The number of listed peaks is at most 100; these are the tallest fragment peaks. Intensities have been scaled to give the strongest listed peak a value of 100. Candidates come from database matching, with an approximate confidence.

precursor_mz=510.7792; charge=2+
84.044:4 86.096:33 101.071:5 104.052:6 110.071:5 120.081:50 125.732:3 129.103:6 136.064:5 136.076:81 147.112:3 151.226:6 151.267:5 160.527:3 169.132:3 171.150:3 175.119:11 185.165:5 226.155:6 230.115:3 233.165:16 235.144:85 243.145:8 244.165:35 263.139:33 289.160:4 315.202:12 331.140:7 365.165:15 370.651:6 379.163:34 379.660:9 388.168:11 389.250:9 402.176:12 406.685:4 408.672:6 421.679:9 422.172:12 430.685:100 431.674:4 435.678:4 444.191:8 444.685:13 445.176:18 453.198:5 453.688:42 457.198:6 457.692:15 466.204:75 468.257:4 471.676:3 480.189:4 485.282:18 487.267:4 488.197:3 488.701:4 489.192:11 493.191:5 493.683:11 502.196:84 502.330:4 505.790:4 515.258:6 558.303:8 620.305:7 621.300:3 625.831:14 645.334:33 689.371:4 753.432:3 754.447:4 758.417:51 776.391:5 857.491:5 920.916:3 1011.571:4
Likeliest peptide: YVISGWAPK [99%]
Molecular formula: C50H73N11O12; Monoisotopic mass: 1019.5440 Da; Precursor mass error: -0.2 ppm; Matched intensity: 35%; Observed mass: 1019.544 Da; Residues whose order the peaks leave open: G5-W6
What each peak is: a2 at 235.144, immonium Y at 136.076, y7 at 758.417, y2 at 244.165, y6 at 645.334, immonium L/I at 86.096, b2 at 263.139, int. SGWA at 402.176, y3 at 315.202, y5 at 558.303, int. SGW at 331.140, y1-H2O at 129.103, y2-H2O at 226.155, y8 at 857.491, y1 at 147.112

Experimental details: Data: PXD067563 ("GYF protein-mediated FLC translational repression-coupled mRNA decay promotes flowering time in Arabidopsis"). Sample species: Arabidopsis thaliana. The sample: material: seedlings; time: 1 week old; genotype: wild type; treatment: GFP-Trap pull-down; extract: GFP-Trap immunoprecipitate, on-bead digest. Proteins were cut into peptides with trypsin. MS/MS on Orbitrap Eclipse, fragmentation by HCD.